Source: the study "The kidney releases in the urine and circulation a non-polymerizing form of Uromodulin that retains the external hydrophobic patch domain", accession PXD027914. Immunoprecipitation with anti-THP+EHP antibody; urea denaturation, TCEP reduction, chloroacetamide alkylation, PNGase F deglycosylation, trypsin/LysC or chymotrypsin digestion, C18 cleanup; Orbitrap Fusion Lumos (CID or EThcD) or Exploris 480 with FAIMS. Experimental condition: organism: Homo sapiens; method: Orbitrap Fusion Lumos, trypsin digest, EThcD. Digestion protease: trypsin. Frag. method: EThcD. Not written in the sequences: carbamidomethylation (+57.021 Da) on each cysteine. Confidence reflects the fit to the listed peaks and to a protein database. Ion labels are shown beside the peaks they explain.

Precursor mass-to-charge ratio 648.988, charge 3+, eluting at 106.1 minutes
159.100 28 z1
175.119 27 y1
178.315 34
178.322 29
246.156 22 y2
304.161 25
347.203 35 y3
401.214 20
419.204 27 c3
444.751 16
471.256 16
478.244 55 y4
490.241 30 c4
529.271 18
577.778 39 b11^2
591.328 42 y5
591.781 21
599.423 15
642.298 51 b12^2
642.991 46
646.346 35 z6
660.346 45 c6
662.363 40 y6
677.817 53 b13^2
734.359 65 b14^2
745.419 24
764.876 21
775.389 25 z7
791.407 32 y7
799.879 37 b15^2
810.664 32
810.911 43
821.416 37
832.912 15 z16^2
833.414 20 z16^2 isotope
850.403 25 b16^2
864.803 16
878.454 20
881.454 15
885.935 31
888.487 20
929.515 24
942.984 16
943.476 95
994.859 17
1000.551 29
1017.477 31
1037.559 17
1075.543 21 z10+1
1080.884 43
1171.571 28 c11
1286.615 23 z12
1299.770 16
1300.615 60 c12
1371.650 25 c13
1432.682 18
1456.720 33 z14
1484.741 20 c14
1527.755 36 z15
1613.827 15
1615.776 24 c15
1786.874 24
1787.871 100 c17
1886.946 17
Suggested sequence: YTHALGDPADIEAIMTAR, very high
PTMs: none
Calculated mass: 1943.9411 Da
Cleavages seen: 11 of 17
Observed mass: 1943.942 Da
Order taken from the database: Y1-T2, L5-G6, D7-I11